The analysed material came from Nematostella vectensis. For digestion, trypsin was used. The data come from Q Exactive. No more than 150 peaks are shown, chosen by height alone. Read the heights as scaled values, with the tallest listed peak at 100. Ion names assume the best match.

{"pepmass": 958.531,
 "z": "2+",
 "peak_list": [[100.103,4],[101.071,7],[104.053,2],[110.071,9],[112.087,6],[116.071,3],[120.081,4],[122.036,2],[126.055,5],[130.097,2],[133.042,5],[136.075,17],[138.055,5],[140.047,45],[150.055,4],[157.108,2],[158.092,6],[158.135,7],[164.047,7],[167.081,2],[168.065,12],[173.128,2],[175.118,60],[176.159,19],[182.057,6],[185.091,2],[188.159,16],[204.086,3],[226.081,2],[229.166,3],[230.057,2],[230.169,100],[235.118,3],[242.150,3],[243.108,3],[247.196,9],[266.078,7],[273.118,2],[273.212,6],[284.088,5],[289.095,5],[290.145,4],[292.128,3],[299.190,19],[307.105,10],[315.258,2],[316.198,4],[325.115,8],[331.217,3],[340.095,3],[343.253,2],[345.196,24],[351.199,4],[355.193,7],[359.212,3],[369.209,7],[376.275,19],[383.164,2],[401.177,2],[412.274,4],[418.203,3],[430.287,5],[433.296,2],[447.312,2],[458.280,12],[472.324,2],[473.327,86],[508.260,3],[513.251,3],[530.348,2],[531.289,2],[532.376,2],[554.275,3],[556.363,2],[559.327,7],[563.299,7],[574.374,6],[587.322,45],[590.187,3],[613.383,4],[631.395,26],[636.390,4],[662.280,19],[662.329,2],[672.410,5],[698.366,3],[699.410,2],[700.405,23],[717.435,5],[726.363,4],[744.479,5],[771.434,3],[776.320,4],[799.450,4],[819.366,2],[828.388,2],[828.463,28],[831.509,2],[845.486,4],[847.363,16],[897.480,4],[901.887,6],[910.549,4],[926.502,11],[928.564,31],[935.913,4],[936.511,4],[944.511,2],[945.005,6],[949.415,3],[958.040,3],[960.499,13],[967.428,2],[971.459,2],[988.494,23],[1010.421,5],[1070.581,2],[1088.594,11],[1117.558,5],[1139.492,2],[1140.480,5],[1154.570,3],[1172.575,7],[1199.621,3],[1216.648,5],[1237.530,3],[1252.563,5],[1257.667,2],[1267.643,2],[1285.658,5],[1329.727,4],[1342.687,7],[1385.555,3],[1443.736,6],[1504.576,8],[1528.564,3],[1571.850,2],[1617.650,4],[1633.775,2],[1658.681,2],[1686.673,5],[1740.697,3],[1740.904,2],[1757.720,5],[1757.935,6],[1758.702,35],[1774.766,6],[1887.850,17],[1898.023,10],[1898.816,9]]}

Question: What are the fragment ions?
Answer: y1 +K[+229.1629] (376.275) | y2 +P (473.327) | y3 +T (574.374) | y4 +G (631.395) | y5 +I (744.479) | y6 +S (831.509) | y7 +P (928.564) | y8 +C[+57.0215] (1088.594) | y9 +Q (1216.648) | y10 +L (1329.727) | y12 +LE (1571.850) | b1 +[+229.1629]-D (345.196) | b2 +L (458.280) | b3 +E (587.322) | b4 +L (700.405) | b5 +Q (828.463) | b6 +C[+57.0215] (988.494) | b8 +PS (1172.575) | b9 +I (1285.658) | b10 +G (1342.687) | b11 +T (1443.736) | y3-H2O (556.363) | y4-H2O (613.383) | y7-H2O (910.549) | y8-H2O (1070.581) | y9-NH3 (1199.621) | b6-NH3 (971.459) | b8-H2O (1154.570) | b9-H2O (1267.643) | a2 (430.287) | a3 (559.327) | a4 (672.410) | a6 (960.499) | a9 (1257.667) | internal IGTP (369.209) | Imm-Q (101.071) | Imm-C(cam) (133.042) | tag ion (230.169)

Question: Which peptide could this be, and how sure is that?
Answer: [+229.1629]-DLELQC[+57.0215]PSIGTPK[+229.1629], 0.99

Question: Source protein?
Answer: protein-tyrosine-phosphatase (NEMVEDRAFT_v1g205787, A7S2I3), residues 729 to 741.